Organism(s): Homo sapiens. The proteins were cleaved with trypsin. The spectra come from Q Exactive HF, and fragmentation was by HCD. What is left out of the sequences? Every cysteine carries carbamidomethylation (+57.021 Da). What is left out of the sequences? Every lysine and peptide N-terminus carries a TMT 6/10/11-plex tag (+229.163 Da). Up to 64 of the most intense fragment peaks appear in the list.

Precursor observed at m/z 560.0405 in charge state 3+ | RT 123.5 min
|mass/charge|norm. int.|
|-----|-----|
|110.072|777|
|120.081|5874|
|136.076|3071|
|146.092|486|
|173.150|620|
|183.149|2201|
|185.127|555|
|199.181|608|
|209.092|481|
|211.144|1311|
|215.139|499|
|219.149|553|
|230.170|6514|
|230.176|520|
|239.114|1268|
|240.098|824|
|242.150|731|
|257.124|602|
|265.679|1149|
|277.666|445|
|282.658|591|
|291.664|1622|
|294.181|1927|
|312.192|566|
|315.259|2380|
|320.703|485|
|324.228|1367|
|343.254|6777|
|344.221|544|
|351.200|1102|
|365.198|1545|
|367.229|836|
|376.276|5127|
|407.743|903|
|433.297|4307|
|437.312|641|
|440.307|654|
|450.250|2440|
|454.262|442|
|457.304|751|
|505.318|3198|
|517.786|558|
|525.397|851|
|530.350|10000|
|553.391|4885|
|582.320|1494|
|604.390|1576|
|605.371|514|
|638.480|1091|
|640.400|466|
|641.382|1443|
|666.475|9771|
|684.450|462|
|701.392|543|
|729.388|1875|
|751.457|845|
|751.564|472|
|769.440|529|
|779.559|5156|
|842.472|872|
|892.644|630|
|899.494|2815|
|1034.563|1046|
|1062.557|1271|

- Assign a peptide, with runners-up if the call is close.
  IPILLIQQPGK
Confidence in the match: 99%

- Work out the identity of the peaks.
  y1 at 376.276; y2 at 433.297; y3 at 530.350; y3^2+ at 265.679; b1 at 343.254; b2 at 440.307; b3 at 553.391; b4 at 666.475; b5 at 779.559; b6 at 892.644; y4-18 at 640.400; y4-17 at 641.382; y5-17 at 769.440; a1 at 315.259; a3 at 525.397; a4 at 638.480; a5 at 751.564; int PI-28 at 183.149; int PI at 211.144; int IQ at 242.150; int QQ at 257.124; int PIL at 324.228; int PILL at 437.312; intact tag at 230.170

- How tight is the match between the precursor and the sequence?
  Computed m/z 560.0392, giving +2.3 ppm error.